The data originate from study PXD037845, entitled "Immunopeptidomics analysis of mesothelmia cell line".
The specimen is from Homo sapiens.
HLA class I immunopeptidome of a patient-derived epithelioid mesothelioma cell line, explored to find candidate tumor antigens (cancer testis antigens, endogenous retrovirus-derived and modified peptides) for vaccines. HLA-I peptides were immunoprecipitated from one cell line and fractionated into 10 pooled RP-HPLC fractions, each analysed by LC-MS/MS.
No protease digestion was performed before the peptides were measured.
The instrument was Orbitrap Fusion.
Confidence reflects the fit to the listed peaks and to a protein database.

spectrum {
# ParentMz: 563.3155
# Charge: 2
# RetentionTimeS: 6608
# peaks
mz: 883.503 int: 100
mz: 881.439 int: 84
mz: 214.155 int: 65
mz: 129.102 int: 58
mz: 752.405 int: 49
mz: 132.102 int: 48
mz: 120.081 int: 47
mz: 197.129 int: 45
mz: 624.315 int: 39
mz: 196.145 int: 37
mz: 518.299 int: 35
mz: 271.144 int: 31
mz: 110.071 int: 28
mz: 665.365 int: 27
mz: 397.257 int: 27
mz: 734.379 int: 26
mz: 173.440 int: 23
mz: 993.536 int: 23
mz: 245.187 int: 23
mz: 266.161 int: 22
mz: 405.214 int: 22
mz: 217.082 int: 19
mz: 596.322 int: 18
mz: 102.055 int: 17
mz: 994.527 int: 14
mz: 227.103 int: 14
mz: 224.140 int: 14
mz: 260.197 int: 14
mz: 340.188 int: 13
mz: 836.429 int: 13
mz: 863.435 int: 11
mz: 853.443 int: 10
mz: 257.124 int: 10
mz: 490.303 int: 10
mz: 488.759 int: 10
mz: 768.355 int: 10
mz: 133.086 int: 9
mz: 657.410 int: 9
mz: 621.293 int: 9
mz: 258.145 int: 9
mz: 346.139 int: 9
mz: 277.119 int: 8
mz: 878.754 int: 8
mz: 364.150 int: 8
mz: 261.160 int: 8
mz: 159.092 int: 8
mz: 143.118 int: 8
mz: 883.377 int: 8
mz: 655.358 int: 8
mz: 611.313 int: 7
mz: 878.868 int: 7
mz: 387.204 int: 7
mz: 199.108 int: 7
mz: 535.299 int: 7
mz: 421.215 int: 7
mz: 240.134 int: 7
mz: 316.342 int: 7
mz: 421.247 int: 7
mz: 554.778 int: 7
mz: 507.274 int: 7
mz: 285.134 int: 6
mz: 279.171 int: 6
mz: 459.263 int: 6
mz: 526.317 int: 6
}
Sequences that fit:
1. KEFIFSELL, 99%
Modifications: none
Share of listed intensity explained: 35%
Bonds covered: 7 of 8
Measured neutral mass: 1124.616 Da
Stretches of unproven order: K1-E2
Interpreted peaks:
881.439 → b7
752.405 → b6
132.102 → y1
120.081 → F immonium
518.299 → b4
665.365 → b5
245.187 → y2
405.214 → b3
102.055 → E immonium
994.527 → b8
863.435 → b7-H2O
853.443 → a7
490.303 → a4
488.759 → b8-H2O^2+
258.145 → b2
346.139 → FSE-H2O internal
364.150 → FSE internal
387.204 → b3-H2O
240.134 → b2-H2O